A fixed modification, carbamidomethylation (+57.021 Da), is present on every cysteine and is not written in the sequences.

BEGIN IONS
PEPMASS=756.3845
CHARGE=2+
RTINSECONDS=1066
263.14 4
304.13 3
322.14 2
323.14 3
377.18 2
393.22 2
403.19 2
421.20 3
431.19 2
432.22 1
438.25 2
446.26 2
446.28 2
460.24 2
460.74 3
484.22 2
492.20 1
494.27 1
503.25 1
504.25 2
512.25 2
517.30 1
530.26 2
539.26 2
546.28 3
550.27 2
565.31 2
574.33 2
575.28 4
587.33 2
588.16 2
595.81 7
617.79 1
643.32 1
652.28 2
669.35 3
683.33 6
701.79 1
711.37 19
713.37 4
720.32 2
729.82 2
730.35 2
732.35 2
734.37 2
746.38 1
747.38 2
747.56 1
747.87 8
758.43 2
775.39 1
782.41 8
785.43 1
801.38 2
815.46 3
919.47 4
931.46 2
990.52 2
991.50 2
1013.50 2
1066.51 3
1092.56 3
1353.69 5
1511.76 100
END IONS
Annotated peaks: 1511.76 [precursor] | 711.37 [y7] | 782.41 [y8] | 747.87 [precursor-NH3²⁺] | 595.81 [y12²⁺] | 683.33 [b14²⁺] | 1353.69 [y13] | 575.28 [b6-H2O] | 919.47 [y9] | 546.28 [y11²⁺] | 1066.51 [b11] | 304.13 [b3-H2O] | 421.20 [b4] | 801.38 [b8] | 747.38 [precursor-H2O²⁺] | 460.24 [y9²⁺] | 730.35 [b7] | 990.52 [y10] | 574.33 [y6] | 446.26 [y4] | 504.25 [b5-H2O] | 322.14 [b3] | 517.30 [y5] | 617.79 [b13-H2O²⁺]
Matches:
  GTYVTAHAHGAEGIK (0.99)
Modifications: none; Molecular formula: C66H102N20O21; Calculated mass: 1510.7528 Da; Mass error: +1.1 ppm; Intensity explained: 71%; Bonds covered: 11 of 14; From protein: Metallo-dependent hydrolase (CCNA_03225, A0A0H3CCS1); Protein positions: 248-262; Protein's organism: Caulobacter vibrioides; Order taken from the database: G1-T2, E12-I14

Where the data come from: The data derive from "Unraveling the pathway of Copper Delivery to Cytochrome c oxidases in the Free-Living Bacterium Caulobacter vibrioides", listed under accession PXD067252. This sample is of Caulobacter vibrioides NA1000 origin. The protease here was trypsin. The mass spectrometer used for acquisition was timsTOF Pro.